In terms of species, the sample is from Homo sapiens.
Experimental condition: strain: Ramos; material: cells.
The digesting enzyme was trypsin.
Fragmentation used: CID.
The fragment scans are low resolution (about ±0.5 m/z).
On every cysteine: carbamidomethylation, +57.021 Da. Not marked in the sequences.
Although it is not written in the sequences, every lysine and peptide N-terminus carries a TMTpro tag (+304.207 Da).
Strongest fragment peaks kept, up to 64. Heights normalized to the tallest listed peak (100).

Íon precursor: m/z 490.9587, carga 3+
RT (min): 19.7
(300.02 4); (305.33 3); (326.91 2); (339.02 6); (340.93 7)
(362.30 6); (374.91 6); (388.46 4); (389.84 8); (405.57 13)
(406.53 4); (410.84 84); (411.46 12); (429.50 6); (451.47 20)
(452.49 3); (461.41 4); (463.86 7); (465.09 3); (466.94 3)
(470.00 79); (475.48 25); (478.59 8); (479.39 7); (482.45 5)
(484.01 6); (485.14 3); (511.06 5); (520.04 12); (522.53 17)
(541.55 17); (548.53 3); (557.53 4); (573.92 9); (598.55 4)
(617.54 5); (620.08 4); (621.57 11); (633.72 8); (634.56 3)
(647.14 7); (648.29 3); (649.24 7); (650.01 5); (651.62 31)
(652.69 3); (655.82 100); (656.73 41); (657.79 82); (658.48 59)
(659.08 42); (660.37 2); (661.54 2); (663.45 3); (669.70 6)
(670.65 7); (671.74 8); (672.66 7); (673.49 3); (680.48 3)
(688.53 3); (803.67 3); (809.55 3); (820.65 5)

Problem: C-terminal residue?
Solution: The residue is lysine (K).

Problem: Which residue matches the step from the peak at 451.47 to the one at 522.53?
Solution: The gap equals 71.06 and corresponds to alanine (A), which has a residue mass of 71.04.

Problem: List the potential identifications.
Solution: RLMDEAK (firm, 99%)

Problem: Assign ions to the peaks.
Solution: 410.84 (b4 2+); 451.47 (y1); 452.49 (y1 M+1); 461.41 (b1); 475.48 (b5 2+); 522.53 (y2); 651.62 (y3); 652.69 (y3 M+1); 820.65 (b4)